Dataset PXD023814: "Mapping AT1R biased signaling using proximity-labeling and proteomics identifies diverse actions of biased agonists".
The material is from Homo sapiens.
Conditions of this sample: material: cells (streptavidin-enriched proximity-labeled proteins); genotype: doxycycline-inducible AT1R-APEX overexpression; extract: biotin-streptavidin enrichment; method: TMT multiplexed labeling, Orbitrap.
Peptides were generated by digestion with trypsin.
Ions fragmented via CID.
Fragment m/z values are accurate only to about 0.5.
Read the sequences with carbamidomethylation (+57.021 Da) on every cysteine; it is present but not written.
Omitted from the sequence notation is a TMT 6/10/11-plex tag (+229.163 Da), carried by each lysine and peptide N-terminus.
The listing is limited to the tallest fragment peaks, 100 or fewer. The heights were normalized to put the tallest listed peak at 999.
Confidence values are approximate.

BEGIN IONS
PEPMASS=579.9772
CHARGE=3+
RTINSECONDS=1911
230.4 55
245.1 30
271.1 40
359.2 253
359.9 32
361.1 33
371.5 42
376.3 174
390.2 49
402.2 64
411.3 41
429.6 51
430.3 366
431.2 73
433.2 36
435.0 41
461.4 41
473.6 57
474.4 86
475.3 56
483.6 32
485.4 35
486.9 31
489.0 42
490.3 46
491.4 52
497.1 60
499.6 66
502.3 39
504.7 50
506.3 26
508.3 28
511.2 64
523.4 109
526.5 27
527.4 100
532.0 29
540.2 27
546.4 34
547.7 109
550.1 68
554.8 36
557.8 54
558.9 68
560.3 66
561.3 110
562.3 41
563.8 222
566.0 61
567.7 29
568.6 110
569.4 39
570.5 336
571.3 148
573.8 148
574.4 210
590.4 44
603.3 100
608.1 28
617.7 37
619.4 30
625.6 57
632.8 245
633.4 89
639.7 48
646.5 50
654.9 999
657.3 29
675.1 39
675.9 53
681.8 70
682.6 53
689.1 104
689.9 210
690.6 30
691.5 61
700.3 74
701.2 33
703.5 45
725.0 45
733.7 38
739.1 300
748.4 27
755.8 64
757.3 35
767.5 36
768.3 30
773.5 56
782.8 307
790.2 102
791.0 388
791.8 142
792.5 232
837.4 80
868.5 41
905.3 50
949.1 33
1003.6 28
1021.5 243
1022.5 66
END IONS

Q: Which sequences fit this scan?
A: AEMRPSFSELVSR
How sure: near certain

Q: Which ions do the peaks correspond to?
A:
y11^2: 654.9
b2: 430.3
b12^2: 782.8
b11^2: 739.1
b4^2: 359.2
b9^2: 632.8
y9: 1021.5
b3: 561.3
b8^2: 568.6
y5: 603.3
y4: 474.4
y7: 837.4
b2+i: 431.2
y9+i: 1022.5
a2: 402.2
b3+i: 562.3

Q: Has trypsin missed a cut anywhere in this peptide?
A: It has none.

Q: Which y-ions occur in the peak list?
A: y4, y5, y7, y9 and y11.